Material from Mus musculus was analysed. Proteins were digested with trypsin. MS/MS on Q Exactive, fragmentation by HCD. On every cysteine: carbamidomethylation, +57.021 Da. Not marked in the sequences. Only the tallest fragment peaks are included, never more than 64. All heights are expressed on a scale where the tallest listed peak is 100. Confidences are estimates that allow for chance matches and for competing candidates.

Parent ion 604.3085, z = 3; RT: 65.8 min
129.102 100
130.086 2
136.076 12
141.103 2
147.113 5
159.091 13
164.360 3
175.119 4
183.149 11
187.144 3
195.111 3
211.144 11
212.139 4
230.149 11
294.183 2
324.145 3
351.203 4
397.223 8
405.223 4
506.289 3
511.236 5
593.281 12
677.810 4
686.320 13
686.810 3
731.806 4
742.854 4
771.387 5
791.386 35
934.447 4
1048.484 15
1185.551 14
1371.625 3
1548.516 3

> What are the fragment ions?
147.113 = y1 +K | 294.183 = y2 +F | 351.203 = y3 +G | 511.236 = y4 +C | 771.387 = y6 +FL | 934.447 = y7 +Y | 1048.484 = y8 +N | 1185.551 = y9 +H | 593.281 = y9²⁺ | 1371.625 = y10 +W | 686.320 = y10²⁺ | 742.854 = y11²⁺ +L | 791.386 = y12²⁺ +P | 230.149 = b2 +TK | 129.102 = y1-H2O | 130.086 = y1-NH3 | 677.810 = y10-NH3²⁺ | 212.139 = b2-H2O | 183.149 = int(PL-CO) | 211.144 = int(PL) | 324.145 = int(WH) | 397.223 = int(PLW) | 136.076 = immonium Y | 159.091 = immonium W

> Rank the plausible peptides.
TKPLWHNYFLCGFK
Confidence: secure, 99%